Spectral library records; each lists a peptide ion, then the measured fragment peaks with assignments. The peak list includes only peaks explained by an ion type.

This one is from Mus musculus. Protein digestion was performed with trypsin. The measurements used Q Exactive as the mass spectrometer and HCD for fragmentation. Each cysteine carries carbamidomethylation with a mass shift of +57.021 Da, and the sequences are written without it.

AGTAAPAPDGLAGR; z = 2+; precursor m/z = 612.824
86.0972 0.03 imm. L/I
101.0716 0.03 a2
141.1026 0.04 internal-AP-CO
159.0761 0.03 internal-GT
169.0973 0.11 internal-AP
175.1197 0.05 y1
212.1030 0.19 b3-H2O
230.1138 0.15 b3
283.1405 0.21 b4-H2O
301.1511 0.11 b4
303.1776 0.04 y3
343.1851 0.05 y7++
354.1782 0.24 b5-H2O
427.2295 0.03 y9++
473.2845 0.20 y5
685.3600 0.25 y7
756.3965 0.04 y8
853.4540 1.00 y9
Certainty: almost certain, 99%